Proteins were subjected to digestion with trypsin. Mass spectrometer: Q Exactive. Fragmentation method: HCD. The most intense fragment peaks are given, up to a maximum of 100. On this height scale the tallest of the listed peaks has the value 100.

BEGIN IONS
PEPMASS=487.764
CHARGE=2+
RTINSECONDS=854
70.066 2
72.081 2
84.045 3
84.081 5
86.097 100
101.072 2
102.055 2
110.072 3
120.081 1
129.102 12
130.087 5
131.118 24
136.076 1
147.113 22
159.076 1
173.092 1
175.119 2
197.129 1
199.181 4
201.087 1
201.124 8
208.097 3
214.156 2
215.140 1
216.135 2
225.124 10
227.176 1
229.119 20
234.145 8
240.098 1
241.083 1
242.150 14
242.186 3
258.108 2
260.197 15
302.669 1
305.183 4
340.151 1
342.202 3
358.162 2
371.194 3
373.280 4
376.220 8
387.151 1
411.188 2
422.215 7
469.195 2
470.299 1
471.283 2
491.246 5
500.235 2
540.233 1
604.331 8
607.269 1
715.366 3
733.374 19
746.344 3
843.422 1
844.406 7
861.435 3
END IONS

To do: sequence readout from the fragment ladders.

A precursor at m/z 487.764 with charge 2+ means a neutral mass of 973.513 Da.

y series, C-terminal residue first, counted from water plus a proton (19.018):
y1 147.113: +128.095 = K
y2 234.145: +87.032 = S
y3 305.183: +71.038 = A
y4 376.220: +71.037 = A
y5 491.246: +115.026 = D
y6 604.331: +113.085 = L/I
y7 733.374: +129.043 = E
y8 861.435: +128.061 = Q
MH+ minus the last y ion: 113.09 = L/I

b ladder as read from the N-terminus, with a proton (1.007) as the base:
b2 242.150: +241.143 = a gap that fits L/I + Q (order open)
b3 371.194: +129.044 = E

The peptide matched here is LQELDAASK; its mass is calculated as 973.508 Da. The ladders do not distinguish L from I.

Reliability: almost certain
Peak assignments: immonium E-H2O at 84.045; immonium K-NH3 at 84.081; immonium L/I at 86.097; immonium Q at 101.072; immonium E at 102.055; y1-H2O at 129.102; y1-NH3 at 130.087; y1 at 147.113; int AS at 159.076; int LD-CO at 201.124; a2 at 214.156; y2-H2O at 216.135; b2-NH3 at 225.124; int LD at 229.119; y2 at 234.145; int QE-H2O at 240.098; b2 at 242.150; int QE at 258.108; y6(2+) at 302.669; y3 at 305.183; int ELD-H2O at 340.151; int ELD at 358.162; b3 at 371.194; y4 at 376.220; y8-H2O(2+) at 422.215; y5 at 491.246; y6 at 604.331; y7-H2O at 715.366; y7 at 733.374; y8-H2O at 843.422; y8-NH3 at 844.406; y8 at 861.435